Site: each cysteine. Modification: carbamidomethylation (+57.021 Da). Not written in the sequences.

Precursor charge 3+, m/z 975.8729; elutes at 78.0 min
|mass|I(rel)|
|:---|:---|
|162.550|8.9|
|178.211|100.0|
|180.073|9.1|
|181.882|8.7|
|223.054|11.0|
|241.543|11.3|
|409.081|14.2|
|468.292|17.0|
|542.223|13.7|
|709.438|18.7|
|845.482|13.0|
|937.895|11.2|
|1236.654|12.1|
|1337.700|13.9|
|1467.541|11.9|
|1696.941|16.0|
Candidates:
* IALRPDAELEGATPDGVLDGILAAVPVPR, probability 60%
* something else, probability 40%
What each peak is: y(4) = 468.292 | y(7) = 709.438 | y(17)^2 = 845.482 | b(12) = 1236.654 | b(13) = 1337.700

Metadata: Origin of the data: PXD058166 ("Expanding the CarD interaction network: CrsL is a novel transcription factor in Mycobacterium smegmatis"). The sample comes from Mycolicibacterium smegmatis. Sample details: material: cells; genotype: CarD-FLAG; treatment: anhydrotetracycline induction; dose: 1 ng/mL anhydrotetracycline; time: stationary phase (24 h); medium: Middlebrook 7H9 with 0.2% glycerol and 0.05% Tween 80; extract: anti-FLAG immunoprecipitation eluate. Enzyme: trypsin. For these measurements the instrument was Orbitrap Fusion Lumos and fragmentation was done by HCD.